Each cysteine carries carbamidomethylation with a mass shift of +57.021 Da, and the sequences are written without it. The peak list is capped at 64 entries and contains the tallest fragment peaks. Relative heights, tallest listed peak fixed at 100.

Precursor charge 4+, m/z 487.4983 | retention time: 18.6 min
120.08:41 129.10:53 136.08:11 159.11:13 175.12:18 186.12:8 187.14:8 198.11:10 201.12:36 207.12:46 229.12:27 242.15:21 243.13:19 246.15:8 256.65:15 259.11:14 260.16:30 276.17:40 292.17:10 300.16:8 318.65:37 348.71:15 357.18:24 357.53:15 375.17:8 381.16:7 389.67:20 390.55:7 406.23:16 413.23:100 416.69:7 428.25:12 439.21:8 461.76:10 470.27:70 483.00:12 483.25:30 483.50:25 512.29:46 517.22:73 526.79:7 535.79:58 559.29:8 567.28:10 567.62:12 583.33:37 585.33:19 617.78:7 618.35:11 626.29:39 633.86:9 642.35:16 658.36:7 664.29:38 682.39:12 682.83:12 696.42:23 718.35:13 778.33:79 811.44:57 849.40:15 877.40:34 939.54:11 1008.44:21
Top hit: MRNDFNVMKDLAVHTR, probability 99%
Precursor mass error: +1.3 ppm
Matched intensity: 79%
Bond coverage: 12 of 15
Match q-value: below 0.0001
Protein match: Piwi-like protein 1 (Piwil1, Q9JMB7)
Species: Mus musculus
Residues the ladder does not order: M1-D4
Assignments:
120.08 41 imm. F
129.10 53 n/a
136.08 11 n/a
159.11 13 n/a
175.12 18 y1
186.12 8 n/a
187.14 8 n/a
198.11 10 y3-H2O++
201.12 36 DL-CO internal
207.12 46 y3++
229.12 27 DL internal
242.15 21 n/a
243.13 19 n/a
246.15 8 n/a
256.65 15 y4++
259.11 14 b4++
260.16 30 n/a
276.17 40 y2
292.17 10 y5++
300.16 8 DLA internal
318.65 37 n/a
348.71 15 y6++
357.18 24 n/a
357.53 15 y9+++
375.17 8 MKD internal
381.16 7 b6-NH3++
389.67 20 b6++
390.55 7 y10+++
406.23 16 y7++
413.23 100 y3
416.69 7 n/a
428.25 12 KDLA internal
439.21 8 b7++
461.76 10 y8-NH3++
470.27 70 y8++
483.00 12 precursor-H2O++++
483.25 30 precursor-NH3++++
483.50 25 precursor-NH3++++ M+1
512.29 46 y4
517.22 73 b4
526.79 7 y9-H2O++
535.79 58 y9++
559.29 8 n/a
567.28 10 n/a
567.62 12 n/a
583.33 37 y5
585.33 19 y10++
617.78 7 n/a
618.35 11 n/a
626.29 39 b10++
633.86 9 n/a
642.35 16 y11++
658.36 7 n/a
664.29 38 b5
682.39 12 n/a
682.83 12 b11++
696.42 23 y6
718.35 13 b12++
778.33 79 b6
811.44 57 y7
849.40 15 a7
877.40 34 b7
939.54 11 y8
1008.44 21 b8

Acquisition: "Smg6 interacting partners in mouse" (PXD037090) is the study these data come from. Source species: Mus musculus. Adult mouse testis lysate in nondenaturing buffer; IP with anti-SMG6, anti-SMG7 or rabbit IgG on Dynabeads Protein G; washed; nanoLC (C18, 30 min gradient) Orbitrap MS with HCD data-dependent acquisition. Experimental condition: material: chromatoid body from testis; genotype: Smg6 germ-cell conditional knockout (Ngn3-Cre); extract: DDX4 immunoprecipitation (chromatoid body isolation). The proteins had been digested by trypsin. Instrument = LTQ Orbitrap Elite; fragmentation = HCD.